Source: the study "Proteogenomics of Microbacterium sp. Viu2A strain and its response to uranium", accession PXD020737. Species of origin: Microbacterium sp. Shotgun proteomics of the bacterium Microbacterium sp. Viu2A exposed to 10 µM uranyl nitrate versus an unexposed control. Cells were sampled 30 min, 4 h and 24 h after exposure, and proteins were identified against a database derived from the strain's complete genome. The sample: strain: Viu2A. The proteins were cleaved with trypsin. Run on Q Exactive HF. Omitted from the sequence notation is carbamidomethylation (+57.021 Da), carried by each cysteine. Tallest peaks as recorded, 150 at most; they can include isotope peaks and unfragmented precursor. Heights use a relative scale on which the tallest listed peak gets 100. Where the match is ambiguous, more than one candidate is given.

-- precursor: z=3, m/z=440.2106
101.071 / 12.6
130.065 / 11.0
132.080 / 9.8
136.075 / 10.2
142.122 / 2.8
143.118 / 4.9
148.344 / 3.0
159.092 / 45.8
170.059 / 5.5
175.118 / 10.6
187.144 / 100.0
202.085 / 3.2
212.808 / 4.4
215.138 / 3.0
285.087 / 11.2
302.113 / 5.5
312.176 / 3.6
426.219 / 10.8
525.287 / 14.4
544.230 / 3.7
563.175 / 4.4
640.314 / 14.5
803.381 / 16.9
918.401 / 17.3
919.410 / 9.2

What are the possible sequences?
1. TLWDYDVNHR (99%)

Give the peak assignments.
[(136.075, "imm. Y"), (159.092, "imm. W"), (175.118, "y(1)"), (187.144, "a(2)"), (215.138, "b(2)"), (302.113, "int(WD)"), (312.176, "y(2)"), (426.219, "y(3)"), (525.287, "y(4)"), (544.230, "y(8)-NH3(2+)"), (640.314, "y(5)"), (803.381, "y(6)"), (918.401, "y(7)"), (919.410, "y(7) M+1")]